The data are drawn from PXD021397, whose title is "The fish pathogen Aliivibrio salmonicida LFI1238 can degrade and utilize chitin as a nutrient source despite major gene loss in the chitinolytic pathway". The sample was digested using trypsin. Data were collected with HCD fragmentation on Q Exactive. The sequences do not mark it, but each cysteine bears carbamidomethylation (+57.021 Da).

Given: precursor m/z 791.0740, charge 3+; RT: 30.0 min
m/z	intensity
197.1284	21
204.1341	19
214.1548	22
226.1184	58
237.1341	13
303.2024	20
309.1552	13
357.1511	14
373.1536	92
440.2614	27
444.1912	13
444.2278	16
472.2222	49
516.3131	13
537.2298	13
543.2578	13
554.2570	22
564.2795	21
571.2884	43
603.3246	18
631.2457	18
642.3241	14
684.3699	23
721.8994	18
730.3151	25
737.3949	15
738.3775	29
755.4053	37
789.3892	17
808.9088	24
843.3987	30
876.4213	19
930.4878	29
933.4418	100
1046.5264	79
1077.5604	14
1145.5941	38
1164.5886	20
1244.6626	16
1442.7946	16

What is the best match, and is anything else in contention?
LTNNQLAPQM(+15.99)VVIGSGEYHVGK - 99%

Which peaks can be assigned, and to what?
b(2)-18: 197.1284
y(2): 204.1341
PQ internal: 226.1184
HV internal: 237.1341
y(3): 303.2024
NNQ internal: 357.1511
PQM(+15.99) internal: 373.1536
y(4): 440.2614
APQM(+15.99) internal: 444.1912
PQM(+15.99)V internal: 472.2222
b(5)-17: 554.2570
b(5): 571.2884
y(5): 603.3246
b(6): 684.3699
b(7)-18: 737.3949
b(7)-17: 738.3775
b(7): 755.4053
y(7): 789.3892
y(15)(2+): 808.9088
y(8): 876.4213
y(9): 933.4418
y(10): 1046.5264
y(11): 1145.5941
y(12): 1244.6626

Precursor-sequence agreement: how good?
Using the theoretical m/z of 791.0740, one obtains an error of 0.0 ppm.

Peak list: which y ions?
y2, y3, y4, y5, y7, y8, y9, y10, y11, y12 and y15.

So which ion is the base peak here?
The peak at m/z 933.4418 is assigned to y(9), which represents the last 9 residues (GSGEYHVGK), charge 1+.

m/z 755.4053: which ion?
m/z 755.4053 is labelled b(7), which refers to the first 7 residues (LTNNQLA), charge 1+.